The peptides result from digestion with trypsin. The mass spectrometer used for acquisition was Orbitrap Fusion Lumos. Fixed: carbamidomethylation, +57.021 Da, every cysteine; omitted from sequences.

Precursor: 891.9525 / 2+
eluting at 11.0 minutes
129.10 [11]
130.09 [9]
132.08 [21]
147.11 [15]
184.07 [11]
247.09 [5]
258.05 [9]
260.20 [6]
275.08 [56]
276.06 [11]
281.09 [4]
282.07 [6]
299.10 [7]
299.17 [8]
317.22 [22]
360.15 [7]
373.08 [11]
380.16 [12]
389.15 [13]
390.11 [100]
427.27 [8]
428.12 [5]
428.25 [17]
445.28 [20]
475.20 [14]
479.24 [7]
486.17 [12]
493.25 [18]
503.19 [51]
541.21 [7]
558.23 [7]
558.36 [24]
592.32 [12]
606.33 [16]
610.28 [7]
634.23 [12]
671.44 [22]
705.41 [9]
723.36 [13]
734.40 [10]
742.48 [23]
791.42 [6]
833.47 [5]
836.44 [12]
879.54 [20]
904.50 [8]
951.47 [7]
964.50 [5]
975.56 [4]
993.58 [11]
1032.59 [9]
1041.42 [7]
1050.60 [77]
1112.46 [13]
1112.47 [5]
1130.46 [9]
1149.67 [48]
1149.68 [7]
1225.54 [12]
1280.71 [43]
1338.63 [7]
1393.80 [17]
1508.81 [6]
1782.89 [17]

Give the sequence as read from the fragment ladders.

The precursor's neutral mass is 1781.890 Da, given m/z 891.9525 and charge 2+.

Starting from water plus a proton (19.018), the y series reads from the C-terminus:
y1 147.11: +128.09 = K
y2 260.20: +113.09 = L/I
y3 317.22: +57.02 = G
y4 445.28: +128.06 = Q
y5 558.36: +113.08 = L/I
y6 671.44: +113.08 = L/I
y7 742.48: +71.04 = A
y8 879.54: +137.06 = H
y9 993.58: +114.04 = N
y10 1050.60: +57.02 = G
y11 1149.67: +99.07 = V
y12 1280.71: +131.04 = M
y13 1393.80: +113.09 = L/I
y14 1508.81: +115.01 = D
Last y -> MH+ (whole peptide): 274.09 = tentatively C(+57.02) + N, order unknown

b ions read from the N-terminal end; the starting point is a proton (1.007):
b2 275.08: +274.07 = tentatively C(+57.02) + N, order unknown
b3 390.11: +115.03 = D
b4 503.19: +113.08 = L/I
b5 634.23: +131.04 = M
b 1041.42: +407.19 = a stretch that the mass alone does not identify
b 1112.47: +71.05 = A
b 1225.54: +113.07 = L/I
b 1338.63: +113.09 = L/I

Putting the steps together: [274.07 Da]DLMVGNHALLQGLK. This is not a full sequence. I and L are not distinguished.

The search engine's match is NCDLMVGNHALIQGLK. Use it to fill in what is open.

Gap 274.07 -> NC[Carbamidomethyl] (274.074)
The peptide's calculated mass is 1781.892 Da.

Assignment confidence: 99%
Ions assigned:
  129.10 y1-H2O
  130.09 y1-NH3
  147.11 y1
  247.09 a2
  258.05 b2-NH3
  260.20 y2
  275.08 b2
  276.06 int. CD
  299.17 int. IQG
  317.22 y3
  373.08 b3-NH3
  380.16 int. GNHA
  389.15 int. CDL
  390.11 b3
  427.27 y4-H2O
  428.25 y4-NH3
  445.28 y4
  475.20 a4
  486.17 b4-NH3
  503.19 b4
  558.36 y5
  634.23 b5
  671.44 y6
  742.48 y7
  879.54 y8
  993.58 y9
  1041.42 b9
  1050.60 y10
  1112.47 b10
  1149.67 y11
  1225.54 b11
  1280.71 y12
  1338.63 b12
  1393.80 y13
  1508.81 y14
  1782.89 parent